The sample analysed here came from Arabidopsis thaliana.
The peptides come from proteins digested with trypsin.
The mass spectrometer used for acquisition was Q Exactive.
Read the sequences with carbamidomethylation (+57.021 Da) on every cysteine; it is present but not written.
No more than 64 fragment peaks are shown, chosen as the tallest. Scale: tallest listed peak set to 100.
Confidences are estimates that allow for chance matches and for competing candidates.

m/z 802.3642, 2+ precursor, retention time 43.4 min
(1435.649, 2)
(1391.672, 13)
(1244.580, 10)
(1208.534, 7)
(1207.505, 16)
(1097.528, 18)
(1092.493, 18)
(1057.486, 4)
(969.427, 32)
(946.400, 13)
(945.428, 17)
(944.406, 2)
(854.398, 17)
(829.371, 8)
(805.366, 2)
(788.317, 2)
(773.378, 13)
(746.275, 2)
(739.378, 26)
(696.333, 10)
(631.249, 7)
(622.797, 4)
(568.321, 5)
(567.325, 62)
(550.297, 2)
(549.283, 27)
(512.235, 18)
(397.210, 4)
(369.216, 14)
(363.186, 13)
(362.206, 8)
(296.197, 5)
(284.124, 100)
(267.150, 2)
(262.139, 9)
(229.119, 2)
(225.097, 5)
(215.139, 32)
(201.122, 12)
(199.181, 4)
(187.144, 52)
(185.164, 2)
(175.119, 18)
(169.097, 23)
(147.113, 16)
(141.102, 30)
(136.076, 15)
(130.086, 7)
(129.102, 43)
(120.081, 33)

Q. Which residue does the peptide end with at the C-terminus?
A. K, lysine.

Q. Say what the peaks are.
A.
b3	284.124
y1-H2O	129.102
imm F	120.081
a2	141.102
y5	549.283
b2	169.097
y10	1092.493
b5	512.235
y9	945.428
y11	1207.505
y1	147.113
a4	369.216
y7	773.378
y3	363.186
internal VT	201.122
y2	262.139
y1-NH3	130.086
internal SH	225.097
b4	397.210
y13	1435.649
internal DL	229.119

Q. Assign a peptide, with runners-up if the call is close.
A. PADLDFGDSHSVTDK [high, 99%]